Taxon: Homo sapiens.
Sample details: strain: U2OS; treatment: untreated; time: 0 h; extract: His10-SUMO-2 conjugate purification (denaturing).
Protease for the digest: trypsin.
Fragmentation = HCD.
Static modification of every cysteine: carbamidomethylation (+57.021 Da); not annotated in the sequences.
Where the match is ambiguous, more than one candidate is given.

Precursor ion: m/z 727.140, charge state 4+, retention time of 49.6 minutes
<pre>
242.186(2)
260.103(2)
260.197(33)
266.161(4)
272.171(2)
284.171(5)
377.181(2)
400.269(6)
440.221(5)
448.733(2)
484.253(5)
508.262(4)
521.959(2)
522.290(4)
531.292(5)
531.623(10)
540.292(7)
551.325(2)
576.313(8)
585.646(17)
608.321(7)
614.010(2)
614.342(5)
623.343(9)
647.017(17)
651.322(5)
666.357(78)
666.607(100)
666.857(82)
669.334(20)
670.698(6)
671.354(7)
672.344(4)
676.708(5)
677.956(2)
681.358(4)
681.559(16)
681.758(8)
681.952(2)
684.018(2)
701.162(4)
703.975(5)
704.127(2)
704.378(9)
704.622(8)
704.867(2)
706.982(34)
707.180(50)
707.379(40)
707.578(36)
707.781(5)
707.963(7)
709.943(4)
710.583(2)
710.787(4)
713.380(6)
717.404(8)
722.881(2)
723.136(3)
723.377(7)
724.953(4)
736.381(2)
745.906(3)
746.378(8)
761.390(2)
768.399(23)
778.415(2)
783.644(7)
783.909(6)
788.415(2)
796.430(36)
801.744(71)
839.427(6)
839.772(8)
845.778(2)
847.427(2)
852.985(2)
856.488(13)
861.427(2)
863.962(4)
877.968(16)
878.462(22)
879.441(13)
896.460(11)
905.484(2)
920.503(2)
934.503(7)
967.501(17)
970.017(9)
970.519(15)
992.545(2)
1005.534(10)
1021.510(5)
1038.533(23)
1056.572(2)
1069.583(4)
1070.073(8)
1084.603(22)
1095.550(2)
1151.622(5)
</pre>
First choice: RKLETLDLDVRDHYIAAQVEQQHK (confidence 0.90)
Mods: none | Chemical formula: C126H205N39O40 | Calculated mass: 2904.5206 Da | Matched intensity: 33% | Protein: Cyclin-T2 (CCNT2, O60583) | Location: 443-466
Identified fragments:
* 266.161 = y2-H2O
* 284.171 = y2
* 440.221 = y7-NH3²⁺
* 448.733 = y7²⁺
* 484.253 = y8²⁺
* 508.262 = VRDH internal
* 531.292 = b13³⁺
* 540.292 = y4
* 576.313 = y10²⁺
* 585.646 = b14³⁺
* 623.343 = b15³⁺
* 647.017 = b16³⁺
* 651.322 = y5-H2O
* 669.334 = y5
* 670.698 = b17³⁺
* 684.018 = y17³⁺
* 713.380 = b18³⁺
* 722.881 = prec-NH3⁴⁺
* 723.136 = prec-NH3⁴⁺ M+1
* 768.399 = y6
* 796.430 = b13²⁺
* 856.488 = b7
* 877.968 = b14²⁺
* 878.462 = y7-H2O
* 879.441 = y7-NH3
* 896.460 = y7
* 934.503 = b15²⁺
* 967.501 = y8
* 970.017 = b16²⁺
* 970.519 = b16²⁺ M+1
* 1005.534 = b17²⁺
* 1021.510 = y9-NH3
* 1038.533 = y9
* 1069.583 = b18²⁺
* 1084.603 = b9
* 1151.622 = y10